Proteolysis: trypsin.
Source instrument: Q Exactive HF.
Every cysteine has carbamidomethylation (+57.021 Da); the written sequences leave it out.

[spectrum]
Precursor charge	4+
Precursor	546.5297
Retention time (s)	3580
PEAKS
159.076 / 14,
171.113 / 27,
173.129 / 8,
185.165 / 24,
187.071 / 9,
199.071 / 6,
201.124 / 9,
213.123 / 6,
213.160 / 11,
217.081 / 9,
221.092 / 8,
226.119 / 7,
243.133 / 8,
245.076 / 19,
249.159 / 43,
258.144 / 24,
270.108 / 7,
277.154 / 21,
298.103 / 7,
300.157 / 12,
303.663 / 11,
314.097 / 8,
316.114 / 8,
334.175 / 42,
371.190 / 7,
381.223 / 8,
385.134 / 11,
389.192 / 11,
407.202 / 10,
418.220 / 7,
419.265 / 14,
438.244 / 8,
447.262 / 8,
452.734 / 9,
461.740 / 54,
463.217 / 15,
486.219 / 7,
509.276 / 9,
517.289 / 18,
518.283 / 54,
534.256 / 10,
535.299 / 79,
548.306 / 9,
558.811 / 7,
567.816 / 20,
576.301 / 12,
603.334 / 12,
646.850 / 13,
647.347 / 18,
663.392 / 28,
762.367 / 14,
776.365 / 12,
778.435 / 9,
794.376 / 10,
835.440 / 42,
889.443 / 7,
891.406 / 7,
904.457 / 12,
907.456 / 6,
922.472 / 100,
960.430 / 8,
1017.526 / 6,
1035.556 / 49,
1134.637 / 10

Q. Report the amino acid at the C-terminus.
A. That is lysine (K).

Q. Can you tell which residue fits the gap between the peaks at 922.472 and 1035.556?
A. Delta = 113.084; match: leucine or isoleucine (L/I) (residue mass 113.084).

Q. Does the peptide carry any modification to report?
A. Modifications to report: none.

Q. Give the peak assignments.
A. y3 (381.223) | y4 (438.244) | y5 (535.299) | y6 (663.392) | y8 (835.440) | y8 2+ (418.220) | y9 (922.472) | y9 2+ (461.740) | y10 (1035.556) | y10 2+ (518.283) | y11 2+ (567.816) | y12 2+ (603.334) | y13 2+ (646.850) | b2 (277.154) | b3 (334.175) | b4 (447.262) | b5 (576.301) | b7 (762.367) | b8 (891.406) | y9-H2O (904.457) | y9-H2O 2+ (452.734) | y10-H2O 2+ (509.276) | y11-H2O 2+ (558.811) | b9-H2O (960.430) | a2 (249.159) | a4 (419.265) | a5 (548.306) | SA internal (159.076) | GL internal (171.113) | LS-CO internal (173.129) | VL-CO internal (185.165) | AD internal (187.071) | ES-H2O internal (199.071) | LS internal (201.124) | VL internal (213.160) | ES internal (217.081) | YG internal (221.092) | LE internal (243.133) | DE internal (245.076) | SAV internal (258.144) | EAD-H2O internal (298.103) | GLE internal (300.157) | EAD internal (316.114) | GLEA internal (371.190) | PGPH internal (389.192) | YGLE internal (463.217) | y13 2+ isotope (647.347)

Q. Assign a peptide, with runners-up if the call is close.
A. IYGLEADESAVLSGDKPGPHK
Confidence: 99%
Runners-up: none found

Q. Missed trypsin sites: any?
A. Zero missed sites.